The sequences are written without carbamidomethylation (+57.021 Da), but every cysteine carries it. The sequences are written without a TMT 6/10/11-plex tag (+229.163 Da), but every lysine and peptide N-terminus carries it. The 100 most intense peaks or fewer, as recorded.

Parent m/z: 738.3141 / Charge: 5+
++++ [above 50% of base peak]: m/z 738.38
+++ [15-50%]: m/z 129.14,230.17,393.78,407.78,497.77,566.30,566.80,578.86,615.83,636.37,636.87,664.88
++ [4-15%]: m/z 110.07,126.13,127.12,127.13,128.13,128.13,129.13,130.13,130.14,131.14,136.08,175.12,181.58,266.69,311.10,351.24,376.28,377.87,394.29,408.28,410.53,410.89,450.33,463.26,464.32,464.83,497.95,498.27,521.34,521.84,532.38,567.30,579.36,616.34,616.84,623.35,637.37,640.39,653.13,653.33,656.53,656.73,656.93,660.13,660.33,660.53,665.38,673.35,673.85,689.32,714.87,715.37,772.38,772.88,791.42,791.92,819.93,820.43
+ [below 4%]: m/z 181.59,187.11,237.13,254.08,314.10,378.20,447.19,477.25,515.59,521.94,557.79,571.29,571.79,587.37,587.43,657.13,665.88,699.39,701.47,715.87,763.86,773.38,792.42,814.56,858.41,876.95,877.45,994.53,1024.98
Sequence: KNILNDDGS[+79.9663]S[+79.9663]DGNDT[+79.9663]DVHS[+79.9663]MFDRK
Posterior probability: 95%
Mods: phosphorylation on S9, phosphorylation on S10, phosphorylation on T15 and phosphorylation on S19
Molecular formula: C132[13C]12H234N37[15N]3O62P4S
Monoisotopic mass: 3686.5372 Da
Backbone bonds with an ion: 12 of 23
Taxon: Plasmodium falciparum
Peak identities: 566.30 y7-H3PO4++ | 636.37 b7++ | 230.17 tag ion | 578.86 b6++ | 566.80 y7-H3PO4++ iso1 | 615.83 y8-H3PO4++ | 636.87 b7++ iso1 | 664.88 b8++ | 407.78 b3++ | 129.14 tag reporter | 497.77 y6-H3PO4++ | 130.13 tag reporter | 616.34 y8-H3PO4++ iso1 | 464.32 b4++ | 579.36 b6++ iso1 | 128.13 tag reporter | 521.34 b5++ | 127.13 tag reporter | 673.35 y9-H3PO4++ | 665.38 b8++ iso1 | 129.13 tag reporter | 110.07 imm. H | 131.14 tag reporter | 127.12 tag reporter | 128.13 tag reporter | 351.24 b2++ | 126.13 tag reporter | 376.28 y1 | 130.14 tag reporter | 673.85 y9-H3PO4++ iso1 | 266.69 y2++ | 567.30 y7-H3PO4++ iso2 | 532.38 y2 | 521.84 b5++ iso1 | 464.83 b4++ iso1 | 498.27 y6-H3PO4++ iso1 | 463.26 y5++ | 408.28 b3++ iso1 | 637.37 b7++ iso2 | 616.84 y8-H3PO4++ iso2 | 410.53 y7+++ | 665.88 b8++ iso2 | 814.56 b3 | 699.39 b9-H3PO4++ | 237.13 int(VH) | 701.47 b2 | 587.43 b1 | 994.53 y6-H3PO4

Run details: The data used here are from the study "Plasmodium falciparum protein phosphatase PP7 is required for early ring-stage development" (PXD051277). The sample is from Plasmodium falciparum 3D7. Recorded for this sample: strain: 3D7 DiCre PP7-HA:loxP; material: schizonts (saponin-lysed parasite pellet); medium: RPMI 1640 with Albumax II in human erythrocytes; extract: SMOAC phosphopeptide enrichment, basic reversed-phase fractionation; tmt channels: vehicle (DMSO) vs rapamycin-induced PP7 disruption, 5 each; fraction: fraction 4. Enzymatic digestion was performed using trypsin. MS instrument: Orbitrap Eclipse | fragmentation: HCD.